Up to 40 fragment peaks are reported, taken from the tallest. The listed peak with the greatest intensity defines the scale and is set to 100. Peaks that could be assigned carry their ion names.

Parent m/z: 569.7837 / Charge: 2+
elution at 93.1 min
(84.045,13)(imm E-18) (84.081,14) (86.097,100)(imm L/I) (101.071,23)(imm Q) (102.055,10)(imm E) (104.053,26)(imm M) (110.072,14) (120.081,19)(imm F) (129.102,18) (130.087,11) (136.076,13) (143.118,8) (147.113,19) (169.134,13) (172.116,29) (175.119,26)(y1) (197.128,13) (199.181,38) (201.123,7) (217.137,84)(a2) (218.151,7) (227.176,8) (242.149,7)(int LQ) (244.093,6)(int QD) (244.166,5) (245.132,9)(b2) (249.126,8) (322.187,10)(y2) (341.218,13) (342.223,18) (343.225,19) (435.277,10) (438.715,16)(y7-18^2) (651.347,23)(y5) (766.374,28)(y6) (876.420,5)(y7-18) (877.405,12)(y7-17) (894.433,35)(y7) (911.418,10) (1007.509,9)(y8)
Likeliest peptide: MLQDSELFR (99%)
Share of listed intensity explained: 61%; Cleavages seen: 6 of 8; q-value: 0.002

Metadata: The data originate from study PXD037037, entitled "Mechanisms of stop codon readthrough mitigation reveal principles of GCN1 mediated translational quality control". The study's record names Caenorhabditis elegans and Homo sapiens. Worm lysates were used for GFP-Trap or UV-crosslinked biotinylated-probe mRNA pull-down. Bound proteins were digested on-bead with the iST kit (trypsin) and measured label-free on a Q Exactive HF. Digestion of the proteins employed trypsin. MS2 spectra: HCD, acquired on Q Exactive HF.